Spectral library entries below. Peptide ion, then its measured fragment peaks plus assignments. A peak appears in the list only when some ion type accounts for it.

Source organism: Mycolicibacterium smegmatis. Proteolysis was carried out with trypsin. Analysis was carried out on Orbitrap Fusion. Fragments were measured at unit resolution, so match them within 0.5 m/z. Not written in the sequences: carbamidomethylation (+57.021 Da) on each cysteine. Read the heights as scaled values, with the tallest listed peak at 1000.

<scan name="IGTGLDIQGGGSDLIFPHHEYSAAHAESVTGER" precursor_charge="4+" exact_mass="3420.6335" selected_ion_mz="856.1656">
<productMz>120.21 157.09 171.10 175.21 272.13 286.19 301.22 311.24 329.24 414.28 442.32 444.23 493.50 557.29 594.62 626.94 648.39 649.42 670.37 689.48 777.40 822.59 848.52 849.46 875.72 912.45 939.73 985.46 1013.28 1056.56 1069.88 1214.56 1215.59 1284.71 1377.74</productMz>
<intensity>65 59 123 195 105 171 137 94 147 169 90 91 361 168 157 160 243 102 93 75 343 436 362 202 491 480 1000 148 540 114 230 91 55 97 96</intensity>
<ion>"immonium F" "y1-H2O" "b2" "y1" "b3" "y2-H2O" "a4" "b4-H2O" "b4" "a5" "b5" "y4-H2O" "y9++" "b6" "y16+++" "y17+++" "y6" "y6 isotope" "b7" "y13++" "y7" "y15++" "y8" "y8 isotope" "y25+++" "b10" "y17++" "y9" "y18++" "y10 or b12" "y19++" "y12" "y12 isotope" "b14" "y13"</ion>
</scan>
How sure: 0.99

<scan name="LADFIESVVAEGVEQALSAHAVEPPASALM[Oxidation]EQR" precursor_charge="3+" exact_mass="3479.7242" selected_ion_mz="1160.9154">
<productMz>157.13 175.12 185.15 300.16 303.26 419.24 429.22 447.23 448.26 532.36 558.36 560.23 689.43 692.47 763.28 776.42 850.50 875.49 1115.55 1116.54 1154.87 1244.67 1245.65 1254.40 1303.97 1343.61 1344.74 1350.80 1396.98</productMz>
<intensity>173 339 285 1000 226 531 224 636 188 194 272 290 146 137 221 208 149 131 982 587 472 378 186 481 333 142 141 150 113</intensity>
<ion>"a2 or y1-H2O" "y1" "b2" "b3" "y2" "a4" "b4-H2O" "b4" "b4 isotope" "a5" "y10++" "b5" "b6" "y5" "y6" "b7" "y7" "b8" "y10" "y10 isotope" "prec-H2O+++" "y11" "y11 isotope" "y24++" "y25++" "y12" "y12 isotope" "b27-H2O++" "y27++"</ion>
</scan>
How sure: 0.99

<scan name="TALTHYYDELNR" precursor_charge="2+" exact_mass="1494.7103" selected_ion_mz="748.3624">
<productMz>136.16 158.15 173.13 175.13 286.29 496.34 524.44 555.31 646.27 739.46 809.41 972.52 1094.72 1109.56 1207.59 1210.55</productMz>
<intensity>263 163 238 1000 191 203 313 427 272 376 467 556 450 234 117 249</intensity>
<ion>"immonium Y" "y1-NH3" "b2" "y1" "b3" "a5" "b5" "y8++" "y5" "prec-H2O++" "y6" "y7" "b9" "y8" "b10" "y9"</ion>
</scan>
How sure: 0.99

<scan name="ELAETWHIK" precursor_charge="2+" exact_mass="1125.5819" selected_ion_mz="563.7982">
<productMz>129.09 147.12 159.04 215.19 225.17 243.09 260.21 296.13 397.30 583.41 684.39 813.56 884.64 885.45</productMz>
<intensity>396 245 253 1000 93 146 174 86 305 175 193 272 230 116</intensity>
<ion>"y1-H2O" "y1" "immonium W" "a2" "b2-H2O" "b2" "y2" "b3-H2O" "y3" "y4" "y5" "y6" "y7" "y7 isotope"</ion>
</scan>
How sure: 0.99

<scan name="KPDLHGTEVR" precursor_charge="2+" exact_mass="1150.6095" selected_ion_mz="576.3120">
<productMz>157.18 158.15 175.14 209.19 226.11 274.23 323.28 349.66 403.18 406.39 426.30 454.20 503.38 504.36 512.40 561.39 562.27 567.62 591.27 681.45 698.40 699.38 811.52 812.41 878.44 879.39 909.49 926.56 927.49 977.62 1006.53 1023.59 1024.52</productMz>
<intensity>26 42 261 96 187 634 193 227 51 192 92 116 249 109 1000 606 133 677 112 74 555 99 519 142 83 32 104 415 116 36 56 708 256</intensity>
<ion>"y1-H2O" "y1-NH3" "y1" "b2-NH3" "b2" "y2" "b3-H2O" "y6++" "y3" "y7++" "a4" "b4" "y9-H2O++" "y4" "y9++" "y5" "y5 isotope" "prec-H2O++" "b5" "y6-NH3" "y6" "y6 isotope" "y7" "y7 isotope" "b8" "b8 isotope" "y8-NH3" "y8" "y8 isotope" "b9" "y9-NH3" "y9" "y9 isotope"</ion>
</scan>
How sure: 0.99

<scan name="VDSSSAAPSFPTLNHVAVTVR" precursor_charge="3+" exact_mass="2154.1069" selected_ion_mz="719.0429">
<productMz>120.19 175.11 215.12 375.30 448.24 474.21 545.36 547.27 604.09 644.40 677.64 721.13 769.64 781.49 895.56 896.60 1008.56 1109.71 1110.74 1189.71 1206.76 1207.79</productMz>
<intensity>163 407 399 206 121 108 161 133 1000 142 341 135 535 160 175 104 108 99 69 89 595 416</intensity>
<ion>"immonium F" "y1" "b2" "y3" "a5 or y8++" "y4" "y5" "b6" "y11++" "y6" "y12++" "y13++" "y14++" "y7" "y8" "y8 isotope" "y9" "y10" "y10 isotope" "y11-NH3" "y11" "y11 isotope"</ion>
</scan>
How sure: 0.99